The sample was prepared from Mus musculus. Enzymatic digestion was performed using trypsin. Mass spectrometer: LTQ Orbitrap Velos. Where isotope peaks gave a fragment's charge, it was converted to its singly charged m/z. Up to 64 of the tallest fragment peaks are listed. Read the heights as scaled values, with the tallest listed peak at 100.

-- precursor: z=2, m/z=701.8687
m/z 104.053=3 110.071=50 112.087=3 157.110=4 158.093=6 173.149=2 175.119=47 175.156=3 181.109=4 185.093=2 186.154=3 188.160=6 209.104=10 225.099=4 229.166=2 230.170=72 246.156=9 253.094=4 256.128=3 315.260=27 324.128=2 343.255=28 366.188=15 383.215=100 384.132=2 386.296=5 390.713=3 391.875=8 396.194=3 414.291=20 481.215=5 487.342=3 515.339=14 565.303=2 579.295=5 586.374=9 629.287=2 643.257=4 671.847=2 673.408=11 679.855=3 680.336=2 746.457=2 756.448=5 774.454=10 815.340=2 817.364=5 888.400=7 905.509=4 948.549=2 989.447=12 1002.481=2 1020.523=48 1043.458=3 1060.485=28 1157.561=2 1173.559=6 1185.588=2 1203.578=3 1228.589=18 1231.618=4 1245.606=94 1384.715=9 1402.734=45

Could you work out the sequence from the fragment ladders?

From precursor m/z 701.8687 and charge 2+, the neutral mass comes to 1401.723 Da.

Take water plus a proton (19.018) as the start and read the y series from the C-terminus:
y1 175.119: +156.101 = R
y2 246.156: +71.037 = A
y3 383.215: +137.059 = H
y5 629.287: +246.072 = a gap consistent with D + M
y7 817.364: +188.077 = a gap consistent with G + M, or S + T
y8 888.400: +71.036 = A
y9 989.447: +101.047 = T
y10 1060.485: +71.038 = A
From the last y ion to the intact peptide (MH+): 342.25 = L/I with the terminal +229.16

b ions read from the N-terminal end; the starting point is a proton (1.007):
b1 343.255: +342.248 = L/I with the terminal +229.16
b2 414.291: +71.036 = A
b3 515.339: +101.048 = T
b4 586.374: +71.035 = A
b5 673.408: +87.034 = S
b6 774.454: +101.046 = T
b8 1020.523: +246.069 = a gap consistent with D + M
Mass difference, last b ion to MH+ minus H2O: 364.20 = an unresolved gap

Partial sequence: [+229.1629]-LATAST(246.069 Da)HAR. L is written for L/I.

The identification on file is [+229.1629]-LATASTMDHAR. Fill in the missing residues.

Gap 246.069 -> MD (246.067)
The peptide's calculated mass is 1401.724 Da.

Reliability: 0.99
Matched peaks: [(175.119, "y_1"), (246.156, "y_2"), (383.215, "y_3"), (629.287, "y_5"), (817.364, "y_7"), (888.400, "y_8"), (989.447, "y_9"), (1060.485, "y_10"), (343.255, "b_1"), (414.291, "b_2"), (515.339, "b_3"), (586.374, "b_4"), (673.408, "b_5"), (774.454, "b_6"), (1020.523, "b_8"), (579.295, "b_9^2+"), (157.110, "y_1-18"), (158.093, "y_1-17"), (366.188, "y_3-17"), (481.215, "y_4-17"), (1043.458, "y_10-17"), (756.448, "b_6-18"), (315.260, "a_1"), (386.296, "a_2"), (487.342, "a_3"), (746.457, "a_6"), (1402.734, "p"), (181.109, "int HA-28"), (209.104, "int HA"), (225.099, "int DH-28"), (253.094, "int DH"), (324.128, "int DHA"), (384.132, "int MDH"), (104.053, "imm. M"), (110.071, "imm. H"), (112.087, "imm. R-17"), (230.170, "intact tag")]